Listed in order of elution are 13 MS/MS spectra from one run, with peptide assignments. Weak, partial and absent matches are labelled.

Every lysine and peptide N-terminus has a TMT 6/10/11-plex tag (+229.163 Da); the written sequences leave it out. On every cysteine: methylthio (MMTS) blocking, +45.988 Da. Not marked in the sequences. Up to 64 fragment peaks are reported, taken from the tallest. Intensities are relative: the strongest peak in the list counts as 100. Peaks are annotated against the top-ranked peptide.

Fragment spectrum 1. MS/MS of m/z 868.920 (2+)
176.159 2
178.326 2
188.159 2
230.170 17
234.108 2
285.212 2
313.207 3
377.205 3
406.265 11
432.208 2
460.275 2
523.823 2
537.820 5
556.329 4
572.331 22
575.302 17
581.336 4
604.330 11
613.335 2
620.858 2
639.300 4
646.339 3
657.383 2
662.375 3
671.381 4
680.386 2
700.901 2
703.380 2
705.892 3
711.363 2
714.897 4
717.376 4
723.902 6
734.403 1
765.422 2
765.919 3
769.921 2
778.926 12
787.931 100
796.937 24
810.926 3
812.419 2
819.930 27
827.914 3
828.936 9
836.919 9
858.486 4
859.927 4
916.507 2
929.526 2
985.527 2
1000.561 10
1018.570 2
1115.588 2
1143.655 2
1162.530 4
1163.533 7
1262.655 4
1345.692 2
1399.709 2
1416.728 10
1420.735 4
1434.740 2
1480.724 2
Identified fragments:
234.108  y2 +SQ
432.208  y4 +PT
377.205  b1 +M[Oxidation]
639.300  b3 +FD
858.486  y6-H3PO4
929.526  y7-H3PO4
1000.561  y8-H3PO4
1115.588  y9-H3PO4
1262.655  y10-H3PO4
460.275  b2-CH4SO
575.302  b3-CH4SO
646.339  b4-CH4SO
717.376  b5-CH4SO
604.330  b7-H3PO4++
703.380  b9-H3PO4++
819.930  p-H3PO4++
836.919  p-CH4SO++
859.927  p-H2O++
230.170  cleaved tag
Shortlist: {"M[Oxidation]FDAAKS[Phospho]PTSQ": 0.98}
Calculated monoisotopic mass: 1735.8258 Da; Bonds covered: 4 of 10; Residues the ladder does not order: F2-D3, A4-S7, P8-T9, S10-Q11

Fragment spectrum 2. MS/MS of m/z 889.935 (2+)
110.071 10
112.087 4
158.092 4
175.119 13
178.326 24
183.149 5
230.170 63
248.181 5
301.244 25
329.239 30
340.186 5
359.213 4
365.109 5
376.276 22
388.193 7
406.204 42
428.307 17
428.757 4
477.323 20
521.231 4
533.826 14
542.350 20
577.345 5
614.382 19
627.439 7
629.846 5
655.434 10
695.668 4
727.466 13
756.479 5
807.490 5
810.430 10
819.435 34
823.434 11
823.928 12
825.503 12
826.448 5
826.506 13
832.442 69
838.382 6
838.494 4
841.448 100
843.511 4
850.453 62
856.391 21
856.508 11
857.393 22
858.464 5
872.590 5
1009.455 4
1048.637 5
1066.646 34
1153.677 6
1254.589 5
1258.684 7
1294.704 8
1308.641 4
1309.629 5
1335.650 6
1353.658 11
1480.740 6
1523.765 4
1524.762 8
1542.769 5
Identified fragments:
175.119  y1 +R
406.204  y4 +GSS
521.231  y5 +D
856.391  y8 +PTH
329.239  b1 +V
428.307  b2 +V
542.350  b3 +N
655.434  b4 +I
756.479  b5 +T
158.092  y1-NH3
388.193  y4-H2O
838.382  y8-H2O
825.503  b6-H3PO4
301.244  a1
627.439  a4
110.071  Imm-H
112.087  Imm-R-NH3
230.170  cleaved tag
826.506  b6-H3PO4 13C
857.393  y8 13C
Shortlist: {"VVNITS[Phospho]PTHDGSSR": 0.95}
Calculated monoisotopic mass: 1777.8563 Da; Bonds covered: 9 of 13; Residues the ladder does not order: P7-H9, G11-S13

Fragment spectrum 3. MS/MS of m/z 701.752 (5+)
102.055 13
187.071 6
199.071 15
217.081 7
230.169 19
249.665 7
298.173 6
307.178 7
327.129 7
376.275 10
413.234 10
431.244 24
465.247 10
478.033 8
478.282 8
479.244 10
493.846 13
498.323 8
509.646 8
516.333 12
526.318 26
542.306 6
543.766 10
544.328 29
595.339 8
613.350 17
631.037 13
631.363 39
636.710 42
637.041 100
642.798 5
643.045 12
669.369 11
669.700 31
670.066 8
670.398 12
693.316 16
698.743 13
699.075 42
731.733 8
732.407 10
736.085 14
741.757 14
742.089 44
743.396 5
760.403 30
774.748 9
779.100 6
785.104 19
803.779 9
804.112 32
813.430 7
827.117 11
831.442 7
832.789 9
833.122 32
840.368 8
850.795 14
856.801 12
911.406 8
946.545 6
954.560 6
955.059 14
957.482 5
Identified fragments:
376.275  y1 +K
493.846  y4++ +KPR
669.369  y13+++
431.244  b3 +GGS
544.328  b4 +I
631.363  b5 +S
760.403  b6 +E
831.442  b7 +A
954.560  y13-H3PO4++
413.234  b3-H2O
526.318  b4-H2O
613.350  b5-H2O
813.430  b7-H2O
957.482  b9-H3PO4
516.333  a4
732.407  a6
102.055  Imm-E
230.169  cleaved tag
Shortlist: {"GGSISEAS[Phospho]GEESVPLGDRGS[Phospho]QEKPRK": 0.50, "GGSIS[Phospho]EASGEESVPLGDRGS[Phospho]QEKPRK": 0.15, "GGSISEAS[Phospho]GEES[Phospho]VPLGDRGSQEKPRK": 0.15, "GGSISEASGEES[Phospho]VPLGDRGS[Phospho]QEKPRK": 0.05}

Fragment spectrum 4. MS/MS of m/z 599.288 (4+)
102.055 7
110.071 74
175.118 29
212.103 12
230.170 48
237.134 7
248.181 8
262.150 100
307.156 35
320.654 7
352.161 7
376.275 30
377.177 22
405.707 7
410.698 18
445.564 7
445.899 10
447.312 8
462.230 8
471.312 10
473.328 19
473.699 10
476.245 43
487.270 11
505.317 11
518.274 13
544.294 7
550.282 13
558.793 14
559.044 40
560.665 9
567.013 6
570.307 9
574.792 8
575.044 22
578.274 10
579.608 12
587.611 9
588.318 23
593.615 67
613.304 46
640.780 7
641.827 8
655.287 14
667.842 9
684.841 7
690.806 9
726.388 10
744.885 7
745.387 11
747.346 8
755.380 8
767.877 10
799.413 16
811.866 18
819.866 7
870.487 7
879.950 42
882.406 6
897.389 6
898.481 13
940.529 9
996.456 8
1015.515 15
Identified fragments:
175.118  y1 +R
262.150  y2 +S
377.177  y3 +D
476.245  y4 +V
613.304  y5 +H
307.156  y5++
726.388  y6 +L
1015.515  y9 +STT
897.389  b6
996.456  b7 +V
640.780  b9++ +HM[Oxidation]
405.707  y7-NH3++
487.270  b3-H3PO4
588.318  b4-H3PO4
799.413  b6-H3PO4
898.481  b7-H3PO4
518.274  b8-H3PO4++
684.841  b11-H3PO4++
882.406  b14-H2O++
574.792  p-H3PO4++++
212.103  internal-PN
237.134  internal-VH
352.161  internal-HVD
110.071  Imm-H
230.170  cleaved tag
575.044  p-H3PO4++++ 13C
Shortlist: {"S[Phospho]TSTPNVHM[Oxidation]VSTTLHVDSR": 0.35, "STST[Phospho]PNVHM[Oxidation]VSTTLHVDSR": 0.25, "STS[Phospho]TPNVHM[Oxidation]VSTTLHVDSR": 0.20, "ST[Phospho]STPNVHM[Oxidation]VSTTLHVDSR": 0.20}

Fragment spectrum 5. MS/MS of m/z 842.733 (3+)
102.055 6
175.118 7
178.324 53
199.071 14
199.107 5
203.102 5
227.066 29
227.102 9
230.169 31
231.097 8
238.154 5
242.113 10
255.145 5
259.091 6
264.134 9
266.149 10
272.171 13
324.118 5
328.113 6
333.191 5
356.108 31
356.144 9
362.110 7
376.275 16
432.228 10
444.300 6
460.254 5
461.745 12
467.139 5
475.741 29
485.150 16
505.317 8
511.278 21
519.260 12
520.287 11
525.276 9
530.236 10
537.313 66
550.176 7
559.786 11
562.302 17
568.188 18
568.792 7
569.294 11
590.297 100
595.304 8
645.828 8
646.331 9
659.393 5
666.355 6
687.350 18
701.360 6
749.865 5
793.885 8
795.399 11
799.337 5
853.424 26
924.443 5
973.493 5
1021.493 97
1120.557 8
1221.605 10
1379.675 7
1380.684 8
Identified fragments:
175.118  y1 +R
272.171  y2 +P
537.313  y5 +PPA
666.355  y6 +E
795.399  y7 +E
924.443  y8 +E
1021.493  y9 +P
1120.557  y10 +V
1221.605  y11 +T
1379.675  y13 +SA
432.228  b2 +SD
519.260  b3 +S
590.297  b4 +A
687.350  b5 +P
255.145  y2-NH3
520.287  y5-NH3
853.424  b7-H3PO4
562.302  a4
199.107  internal-PE-CO
227.102  internal-PE
231.097  internal-EE-CO
259.091  internal-EE
266.149  internal-APP
356.144  internal-PEE
362.110  internal-PPS[Phospho]
102.055  Imm-E
230.169  cleaved tag
1380.684  y13 13C
Shortlist: {"SDSAPPS[Phospho]PVSATVPEEEPPAPR": 0.99}
Calculated monoisotopic mass: 2525.1890 Da; Bonds covered: 14 of 21; Residues the ladder does not order: S1-D2, P6-V9, S10-A11, P18-A20

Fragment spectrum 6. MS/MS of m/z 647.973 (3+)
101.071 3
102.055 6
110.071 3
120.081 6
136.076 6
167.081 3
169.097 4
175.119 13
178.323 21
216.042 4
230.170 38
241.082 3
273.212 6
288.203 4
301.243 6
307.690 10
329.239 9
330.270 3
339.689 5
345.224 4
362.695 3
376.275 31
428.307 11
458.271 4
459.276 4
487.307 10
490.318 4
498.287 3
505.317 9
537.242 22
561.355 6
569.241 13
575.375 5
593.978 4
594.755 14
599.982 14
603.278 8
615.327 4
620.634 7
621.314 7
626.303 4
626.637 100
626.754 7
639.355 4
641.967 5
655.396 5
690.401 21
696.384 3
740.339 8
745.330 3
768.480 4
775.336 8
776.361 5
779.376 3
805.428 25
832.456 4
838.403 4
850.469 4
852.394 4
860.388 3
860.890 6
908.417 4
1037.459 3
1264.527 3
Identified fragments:
175.119  y1 +R
288.203  y2 +L
339.689  y5++ +RSM[Oxidation]
569.241  y8++ +TY[Phospho]D
626.754  y9++ +D
329.239  b1 +V
428.307  b2 +V
575.375  b3 +F
690.401  b4 +D
805.428  b5 +D
1264.527  b8 +TY[Phospho]D
458.271  y4-CH4SO
307.690  y5-CH4SO++
537.242  y8-CH4SO++
594.755  y9-CH4SO++
745.330  b10-H2O++
301.243  a1
626.637  p-CH4SO+++
641.967  p-H2O+++
120.081  Imm-F
136.076  Imm-Y
216.042  Imm-Y(ph)
230.170  cleaved tag
Shortlist: {"VVFDDTY[Phospho]DRSM[Oxidation]LR": 0.95}
Calculated monoisotopic mass: 1940.8906 Da; Bonds covered: 8 of 12; Residues the ladder does not order: T6-D8, R9-M11

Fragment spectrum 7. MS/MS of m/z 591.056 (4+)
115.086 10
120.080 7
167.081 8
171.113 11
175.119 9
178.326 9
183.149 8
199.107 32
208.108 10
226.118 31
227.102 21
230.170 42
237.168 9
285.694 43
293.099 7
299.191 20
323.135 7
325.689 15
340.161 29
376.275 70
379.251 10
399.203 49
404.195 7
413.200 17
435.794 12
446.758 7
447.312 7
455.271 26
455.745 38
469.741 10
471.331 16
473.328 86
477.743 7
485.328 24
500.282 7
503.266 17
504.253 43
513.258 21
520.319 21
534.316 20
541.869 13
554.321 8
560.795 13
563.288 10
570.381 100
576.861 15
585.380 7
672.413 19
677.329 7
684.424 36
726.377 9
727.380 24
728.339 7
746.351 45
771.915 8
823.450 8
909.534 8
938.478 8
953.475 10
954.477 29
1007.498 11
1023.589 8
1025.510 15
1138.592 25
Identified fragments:
376.275  y1 +K
473.328  y2 +P
237.168  y2++
570.381  y3 +P
285.694  y3++
684.424  y4 +N
909.534  y6 +PQ
455.271  y6++
554.321  y8++ +PT
503.266  b3 +GES
677.329  b5 +SS
446.758  y6-NH3++
746.351  b6-H3PO4
340.161  internal-PQN
230.170  cleaved tag
Shortlist: {"GESSSS[Phospho]PISLPTPQNPPK": 0.90}
Calculated monoisotopic mass: 2360.2031 Da; Bonds covered: 8 of 17; Residues the ladder does not order: G1-S3, S6-L10, P11-T12, P13-Q14

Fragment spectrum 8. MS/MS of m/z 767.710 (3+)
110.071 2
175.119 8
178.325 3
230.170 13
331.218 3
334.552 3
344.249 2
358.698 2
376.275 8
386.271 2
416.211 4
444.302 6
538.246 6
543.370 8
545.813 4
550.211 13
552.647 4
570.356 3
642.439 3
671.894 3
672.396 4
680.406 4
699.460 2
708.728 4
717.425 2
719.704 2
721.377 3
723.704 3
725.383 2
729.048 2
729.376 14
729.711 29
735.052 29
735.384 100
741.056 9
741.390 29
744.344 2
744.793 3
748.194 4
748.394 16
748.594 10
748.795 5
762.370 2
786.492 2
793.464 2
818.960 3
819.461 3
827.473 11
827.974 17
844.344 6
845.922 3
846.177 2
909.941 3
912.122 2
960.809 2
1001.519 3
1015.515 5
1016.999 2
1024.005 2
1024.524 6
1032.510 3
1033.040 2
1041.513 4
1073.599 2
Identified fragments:
175.119  y1 +R
550.211  y4 +PCE
386.271  b1 +R
819.461  b5
545.813  b8++ +SLA
680.406  b10++ +LR
844.344  y7-H3PO4
1073.599  b8-NH3
671.894  b10-NH3++
827.473  b13-H3PO4++
735.052  p-H3PO4+++
230.170  cleaved tag
672.396  b10-NH3++ 13C
827.974  b13-H3PO4++ 13C
Shortlist: {"RQSFASLALRPQS[Phospho]PCER": 0.90}
Calculated monoisotopic mass: 2300.1122 Da; Bonds covered: 6 of 16; Residues the ladder does not order: Q2-A5, S6-A8, L9-R10, P11-S13, P14-E16

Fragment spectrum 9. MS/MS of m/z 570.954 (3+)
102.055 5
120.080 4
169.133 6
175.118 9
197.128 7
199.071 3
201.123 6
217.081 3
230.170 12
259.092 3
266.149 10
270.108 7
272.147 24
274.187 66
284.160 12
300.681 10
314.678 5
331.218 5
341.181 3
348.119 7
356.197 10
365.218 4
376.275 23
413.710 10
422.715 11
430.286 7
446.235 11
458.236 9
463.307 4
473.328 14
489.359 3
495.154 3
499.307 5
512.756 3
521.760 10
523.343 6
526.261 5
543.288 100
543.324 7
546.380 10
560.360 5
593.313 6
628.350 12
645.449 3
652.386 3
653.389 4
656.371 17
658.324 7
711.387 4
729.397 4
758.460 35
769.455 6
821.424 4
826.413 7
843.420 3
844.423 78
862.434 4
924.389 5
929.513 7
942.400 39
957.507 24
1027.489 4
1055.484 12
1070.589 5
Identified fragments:
175.118  y1 +R
274.187  y2 +V
446.235  y4 +GD
543.288  y5 +P
272.147  y5++
656.371  y6 +I
769.455  y7 +I
331.218  b1 +T
430.286  b2 +V
942.400  b6
1055.484  b7 +I
526.261  y5-NH3
499.307  b3-H3PO4
628.350  b4-H3PO4
729.397  b5-H3PO4
844.423  b6-H3PO4
924.389  b6-H2O
957.507  b7-H3PO4
1070.589  b8-H3PO4
1027.489  a7
199.071  internal-TD-H2O
217.081  internal-TD
270.108  internal-PGD
102.055  Imm-E
230.170  cleaved tag
Shortlist: {"TVS[Phospho]ETDIIPGDVR": 0.98}
Calculated monoisotopic mass: 1709.8440 Da; Bonds covered: 8 of 12; Residues the ladder does not order: S3-D6, G10-D11

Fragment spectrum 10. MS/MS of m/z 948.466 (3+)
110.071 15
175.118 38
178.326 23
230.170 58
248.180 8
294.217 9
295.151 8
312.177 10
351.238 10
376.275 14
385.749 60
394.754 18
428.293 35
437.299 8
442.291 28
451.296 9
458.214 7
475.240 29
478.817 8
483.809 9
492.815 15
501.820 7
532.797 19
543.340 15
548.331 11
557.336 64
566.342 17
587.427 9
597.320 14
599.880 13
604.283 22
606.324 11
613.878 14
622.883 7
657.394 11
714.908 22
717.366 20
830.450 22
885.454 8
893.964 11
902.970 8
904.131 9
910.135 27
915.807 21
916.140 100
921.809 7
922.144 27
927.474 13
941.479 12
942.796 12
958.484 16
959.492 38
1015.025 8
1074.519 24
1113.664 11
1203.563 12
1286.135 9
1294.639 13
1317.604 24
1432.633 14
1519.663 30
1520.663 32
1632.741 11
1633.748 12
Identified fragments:
175.118  y1 +R
312.177  y2 +H
475.240  y3 +Y
604.283  y4 +E
717.366  y5 +L
830.450  y6 +L
959.492  y7 +E
1074.519  y8 +D
1203.563  y9 +E
1317.604  y10 +N
1432.633  y11 +D
1519.663  y12 +S
1632.741  y13 +I
587.427  b1 +K
294.217  b1++
351.238  b2++ +N
606.324  b6++
295.151  y2-NH3
458.214  y3-NH3
941.479  y7-H2O
385.749  b3-H3PO4++
442.291  b4-H3PO4++
492.815  b5-H3PO4++
532.797  b5-H2O++
1113.664  b6-H3PO4
557.336  b6-H3PO4++
597.320  b6-H2O++
613.878  b7-H3PO4++
657.394  b8-H3PO4++
714.908  b9-H3PO4++
893.964  b12-H3PO4++
958.484  b13-H3PO4++
1015.025  b14-H3PO4++
915.807  p-H3PO4+++
942.796  p-NH3+++
110.071  Imm-H
230.170  cleaved tag
1520.663  y12 13C
1633.748  y13 13C
Shortlist: {"KNS[Phospho]ITEISDNEDELLEYHR": 0.50, "KNSIT[Phospho]EISDNEDELLEYHR": 0.50}

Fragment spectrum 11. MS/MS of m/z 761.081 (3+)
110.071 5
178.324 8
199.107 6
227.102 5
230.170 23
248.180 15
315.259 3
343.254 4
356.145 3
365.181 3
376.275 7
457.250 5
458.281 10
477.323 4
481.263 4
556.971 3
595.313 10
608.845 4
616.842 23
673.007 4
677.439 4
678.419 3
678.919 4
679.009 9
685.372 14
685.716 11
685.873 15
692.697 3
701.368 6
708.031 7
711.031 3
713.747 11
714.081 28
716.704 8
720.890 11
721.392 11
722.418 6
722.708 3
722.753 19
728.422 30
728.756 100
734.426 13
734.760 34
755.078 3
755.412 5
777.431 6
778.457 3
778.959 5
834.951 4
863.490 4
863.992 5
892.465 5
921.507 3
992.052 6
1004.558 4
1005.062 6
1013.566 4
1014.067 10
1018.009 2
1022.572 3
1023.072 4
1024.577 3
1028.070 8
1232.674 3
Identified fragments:
376.275  y1 +K
477.323  y2 +T
677.439  y4 +SL
678.419  y8++
778.457  y10++ +AE
343.254  b1 +I
458.281  b2 +D
734.426  y9-NH3++
863.490  y12-H3PO4++
315.259  a1
728.422  p-H3PO4+++
755.078  p-H2O+++
755.412  p-NH3+++
230.170  cleaved tag
678.919  y8++ 13C
778.959  y10++ 13C
863.992  y12-H3PO4++ 13C
Shortlist: {"IDTS[Phospho]AESSKFSLTK": 0.65, "IDT[Phospho]SAESSKFSLTK": 0.25}

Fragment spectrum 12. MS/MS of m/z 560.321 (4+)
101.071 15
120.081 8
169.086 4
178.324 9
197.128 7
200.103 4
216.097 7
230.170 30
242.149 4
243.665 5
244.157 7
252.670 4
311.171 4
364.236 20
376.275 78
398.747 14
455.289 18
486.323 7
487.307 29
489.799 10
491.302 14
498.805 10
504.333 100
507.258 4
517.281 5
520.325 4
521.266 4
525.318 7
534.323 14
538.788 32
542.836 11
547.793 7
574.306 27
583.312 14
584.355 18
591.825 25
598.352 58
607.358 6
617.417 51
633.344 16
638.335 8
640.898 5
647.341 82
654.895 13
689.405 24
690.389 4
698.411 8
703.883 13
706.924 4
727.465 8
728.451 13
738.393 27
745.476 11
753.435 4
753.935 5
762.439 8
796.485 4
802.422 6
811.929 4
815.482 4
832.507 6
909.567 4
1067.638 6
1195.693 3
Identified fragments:
376.275  y1 +K
504.333  y2 +Q
252.670  y2++
617.417  y3 +L
745.476  y4 +Q
832.507  y5 +S
727.465  b4
364.236  b4++
547.793  b7++ +S[Phospho]LS
583.312  b8++ +A
647.341  b9++ +Q
703.883  b10++ +L
486.323  y2-H2O
487.307  y2-NH3
244.157  y2-NH3++
728.451  y4-NH3
815.482  y5-NH3
607.358  y9-H2O++
796.485  b5-H3PO4
398.747  b5-H3PO4++
909.567  b6-H3PO4
455.289  b6-H3PO4++
498.805  b7-H3PO4++
538.788  b7-H2O++
1067.638  b8-H3PO4
534.323  b8-H3PO4++
574.306  b8-H2O++
1195.693  b9-H3PO4
598.352  b9-H3PO4++
638.335  b9-H2O++
654.895  b10-H3PO4++
698.411  b11-H3PO4++
738.393  b11-H2O++
762.439  b12-H3PO4++
802.422  b12-H2O++
200.103  internal-AQ
216.097  internal-SQ
242.149  internal-QL
101.071  Imm-Q
230.170  cleaved tag
Shortlist: {"IRIDS[Phospho]LSAQLSQLQK": 0.99}
Calculated monoisotopic mass: 2237.2550 Da; Bonds covered: 9 of 14; Residues the ladder does not order: I1-D4, S5-S7

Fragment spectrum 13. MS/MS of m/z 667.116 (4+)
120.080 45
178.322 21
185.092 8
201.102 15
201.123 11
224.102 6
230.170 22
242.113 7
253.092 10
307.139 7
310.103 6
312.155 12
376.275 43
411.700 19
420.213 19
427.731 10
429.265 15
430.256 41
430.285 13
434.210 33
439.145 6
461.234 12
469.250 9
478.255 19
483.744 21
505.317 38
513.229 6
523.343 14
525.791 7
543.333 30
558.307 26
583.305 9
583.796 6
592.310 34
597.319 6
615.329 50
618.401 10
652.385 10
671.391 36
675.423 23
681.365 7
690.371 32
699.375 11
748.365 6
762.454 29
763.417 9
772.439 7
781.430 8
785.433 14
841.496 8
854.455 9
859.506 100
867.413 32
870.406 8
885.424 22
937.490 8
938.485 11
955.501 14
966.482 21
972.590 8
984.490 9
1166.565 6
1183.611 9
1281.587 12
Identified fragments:
376.275  y1 +K
505.317  y2 +E
618.401  y3 +L
675.423  y4 +G
762.454  y5 +S
859.506  y6 +P
972.590  y7 +L
543.333  b3 +EAL
671.391  b4 +Q
785.433  b5 +N
1166.565  b8 +S[Phospho]TL
1281.587  b9 +D
841.496  y6-H2O
854.455  b6-H3PO4
955.501  b7-H3PO4
1183.611  b9-H3PO4
224.102  internal-PSG-H2O
242.113  internal-PSG
230.170  cleaved tag
Shortlist: {"EALQNS[Phospho]TLDITVVLPSGLEK": 0.95}
Calculated monoisotopic mass: 2664.4393 Da; Bonds covered: 12 of 19; Residues the ladder does not order: E1-L3, S6-L8, I10-V13

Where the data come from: Sample from Mus musculus. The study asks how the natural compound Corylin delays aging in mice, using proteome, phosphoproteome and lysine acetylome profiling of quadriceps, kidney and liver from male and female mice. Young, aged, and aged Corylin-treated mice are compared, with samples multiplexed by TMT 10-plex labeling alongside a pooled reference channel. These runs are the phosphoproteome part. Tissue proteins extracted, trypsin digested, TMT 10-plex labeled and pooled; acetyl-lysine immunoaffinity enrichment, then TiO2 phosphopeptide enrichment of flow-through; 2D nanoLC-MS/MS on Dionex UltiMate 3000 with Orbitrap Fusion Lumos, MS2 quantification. Conditions of this sample: strain: C57BL/6J; material: quadriceps muscle; extract: TiO2 phosphopeptide enrichment (acetyl-lysine flow-through); sex: female; mixed groups: young, aged, aged + Corylin, pooled reference. Digested with trypsin. The mass spectrometer was Orbitrap Fusion Lumos.